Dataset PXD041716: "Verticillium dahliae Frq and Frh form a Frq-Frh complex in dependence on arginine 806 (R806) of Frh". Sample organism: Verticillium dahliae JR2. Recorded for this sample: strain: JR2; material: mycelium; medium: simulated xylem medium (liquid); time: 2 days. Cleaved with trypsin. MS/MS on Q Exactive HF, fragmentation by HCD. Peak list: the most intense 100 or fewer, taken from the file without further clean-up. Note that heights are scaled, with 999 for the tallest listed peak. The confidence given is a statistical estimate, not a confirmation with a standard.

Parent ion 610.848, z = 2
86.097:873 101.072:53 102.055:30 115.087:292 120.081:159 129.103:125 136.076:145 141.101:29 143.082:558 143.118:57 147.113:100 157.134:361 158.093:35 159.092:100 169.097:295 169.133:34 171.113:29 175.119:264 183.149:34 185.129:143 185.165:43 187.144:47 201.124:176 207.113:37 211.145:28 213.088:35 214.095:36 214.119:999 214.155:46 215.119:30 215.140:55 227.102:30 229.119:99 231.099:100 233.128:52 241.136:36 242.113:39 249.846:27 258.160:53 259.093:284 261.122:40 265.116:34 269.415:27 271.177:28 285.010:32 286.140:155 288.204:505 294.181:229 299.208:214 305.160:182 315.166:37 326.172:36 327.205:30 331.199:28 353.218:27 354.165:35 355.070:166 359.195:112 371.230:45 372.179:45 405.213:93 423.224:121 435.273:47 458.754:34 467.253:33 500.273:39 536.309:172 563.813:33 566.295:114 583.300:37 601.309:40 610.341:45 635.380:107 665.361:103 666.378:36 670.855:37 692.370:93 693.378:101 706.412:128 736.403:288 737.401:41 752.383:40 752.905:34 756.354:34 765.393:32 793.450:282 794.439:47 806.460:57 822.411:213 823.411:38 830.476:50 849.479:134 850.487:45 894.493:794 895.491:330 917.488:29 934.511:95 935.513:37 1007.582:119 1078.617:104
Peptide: AAAITSAVLEFK, 0.99
Calculated monoisotopic mass: 1219.6812 Da
Matched intensity: 55%
Backbone bonds with an ion: 10 of 11
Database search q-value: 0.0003
Stretches of unproven order: none
Peak labels: 214.119 b3, 86.097 imm. L/I, 894.493 y8, 143.082 b2, 157.134 internal AI-28, 895.491 y8 iso1, 115.087 a2, 793.450 y7, 294.181 y2, 299.208 a4, 536.309 y4, 120.081 imm. F, 185.129 internal AI, 706.412 y6, 129.103 y1-18, 423.224 y3, 1007.582 y9, 359.195 internal TSAV, 635.380 y5, 1078.617 y10, 147.113 y1, 405.213 y3-18, 143.118 internal AV-28, 215.140 internal IT, 187.144 internal IT-28, 371.230 internal SAVL, 327.205 b4, 102.055 imm. E, 215.119 b3 iso1, 171.113 internal AV